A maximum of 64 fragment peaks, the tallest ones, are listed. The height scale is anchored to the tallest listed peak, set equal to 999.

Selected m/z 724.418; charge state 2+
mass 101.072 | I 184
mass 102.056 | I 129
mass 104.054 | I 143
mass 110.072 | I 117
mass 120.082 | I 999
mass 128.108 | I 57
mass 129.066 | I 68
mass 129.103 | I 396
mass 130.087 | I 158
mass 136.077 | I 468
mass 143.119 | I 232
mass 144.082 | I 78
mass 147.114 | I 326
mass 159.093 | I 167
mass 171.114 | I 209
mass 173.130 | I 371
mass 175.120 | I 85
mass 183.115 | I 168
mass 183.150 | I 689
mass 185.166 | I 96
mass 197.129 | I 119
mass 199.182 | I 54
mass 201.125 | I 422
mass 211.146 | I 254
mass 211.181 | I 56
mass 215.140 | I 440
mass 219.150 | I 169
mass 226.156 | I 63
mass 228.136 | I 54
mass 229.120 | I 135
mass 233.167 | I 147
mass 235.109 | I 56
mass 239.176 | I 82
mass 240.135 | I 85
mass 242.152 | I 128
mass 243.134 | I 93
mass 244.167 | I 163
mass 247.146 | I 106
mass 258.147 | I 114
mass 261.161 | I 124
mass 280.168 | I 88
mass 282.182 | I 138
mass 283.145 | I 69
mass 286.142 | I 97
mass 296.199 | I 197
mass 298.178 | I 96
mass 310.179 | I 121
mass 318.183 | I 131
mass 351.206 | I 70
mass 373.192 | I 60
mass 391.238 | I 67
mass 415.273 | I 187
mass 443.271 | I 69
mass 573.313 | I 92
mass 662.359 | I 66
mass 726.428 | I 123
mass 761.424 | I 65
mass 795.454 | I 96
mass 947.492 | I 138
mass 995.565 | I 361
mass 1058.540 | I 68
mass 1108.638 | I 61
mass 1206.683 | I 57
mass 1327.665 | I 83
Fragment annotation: y1 147.11, y2 310.18, y6 795.45, y8 995.57, y9 1108.64, b2 243.13, y1-H2O 129.10, y1-NH3 130.09, a1 102.06, a2 215.14, internal PIS-H2O 280.17, internal PIS 298.18, internal LMQ 373.19, Q immonium 101.07, M immonium 104.05, Y immonium 136.08
Match: EIPISLMQLIYK, 0.99
Mods: none; Molecular formula: C68H114N14O18S; Explained intensity: 30%; Backbone bonds with an ion: 6 of 11; Organism: Candida albicans; Measured neutral mass: 1446.821 Da
Likely also present: GISIQGEVGVDFPK, charge 2, m/z 723.39; its peaks: b2 171.11, y2 244.17, b3 258.15, y3 391.24, y6 662.36, y7 761.42, y9 947.49

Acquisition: The sample analysed here came from Candida albicans. Conditions of this sample: material: isolated mitochondria; extract: FASP trypsin digest. Digestion of the proteins employed trypsin. MS/MS on LTQ Orbitrap Elite, fragmentation by HCD.